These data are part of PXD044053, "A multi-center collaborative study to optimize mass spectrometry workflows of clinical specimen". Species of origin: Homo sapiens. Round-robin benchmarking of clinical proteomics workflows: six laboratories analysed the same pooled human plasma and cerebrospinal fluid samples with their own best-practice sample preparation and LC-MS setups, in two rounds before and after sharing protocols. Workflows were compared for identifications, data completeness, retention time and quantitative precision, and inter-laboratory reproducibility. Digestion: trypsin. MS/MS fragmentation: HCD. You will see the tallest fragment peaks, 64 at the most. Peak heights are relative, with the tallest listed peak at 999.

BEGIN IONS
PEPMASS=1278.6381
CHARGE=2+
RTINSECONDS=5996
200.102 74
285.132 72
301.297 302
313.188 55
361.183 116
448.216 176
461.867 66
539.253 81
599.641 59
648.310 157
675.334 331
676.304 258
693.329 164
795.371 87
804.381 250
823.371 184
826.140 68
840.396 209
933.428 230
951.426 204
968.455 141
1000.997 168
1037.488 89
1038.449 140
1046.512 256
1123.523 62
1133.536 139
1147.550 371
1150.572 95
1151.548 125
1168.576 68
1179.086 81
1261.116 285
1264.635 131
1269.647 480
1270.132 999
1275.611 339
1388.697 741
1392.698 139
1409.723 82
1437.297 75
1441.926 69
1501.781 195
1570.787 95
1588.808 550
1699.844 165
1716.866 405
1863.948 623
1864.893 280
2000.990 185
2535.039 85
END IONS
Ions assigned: b(2) = 200.102 | internal HF = 285.132 | b(3) = 313.188 | y(3) = 361.183 | y(4) = 448.216 | b(5)-NH3 = 539.253 | y(6) = 675.334 | b(6)-NH3 = 676.304 | b(6) = 693.329 | y(7) = 804.381 | b(7)-NH3 = 823.371 | b(7) = 840.396 | y(8) = 933.428 | b(8)-NH3 = 951.426 | b(8) = 968.455 | y(17)++ = 1000.997 | b(9)-H2O = 1037.488 | b(9)-NH3 = 1038.449 | y(9) = 1046.512 | y(10) = 1147.550 | b(10)-H2O = 1150.572 | b(10)-NH3 = 1151.548 | b(10) = 1168.576 | y(20)++ = 1179.086 | b(11)-NH3 = 1264.635 | prec-H2O++ = 1269.647 | prec-NH3++ = 1270.132 | y(11) = 1275.611 | y(12) = 1388.697 | b(12)-NH3 = 1392.698 | b(12) = 1409.723 | y(13) = 1501.781 | y(14)-H2O = 1570.787 | y(14) = 1588.808 | y(15)-NH3 = 1699.844 | y(15) = 1716.866 | y(16) = 1863.948 | b(16)-NH3 = 1864.893 | y(17) = 2000.990
Peptide matches: {"QALNEHFQSILQTLEEQVSGER": "99%"}
PTMs: none | Molecular formula: C109H174N32O39 | Monoisotopic mass: 2555.2616 Da | Precursor mass error: +0.0 ppm | Cleavages seen: 16 of 21 | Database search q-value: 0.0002 | Measured neutral mass: 2555.262 Da | Order taken from the database: Q1-A2, N4-E5, Q17-V18, G20-R22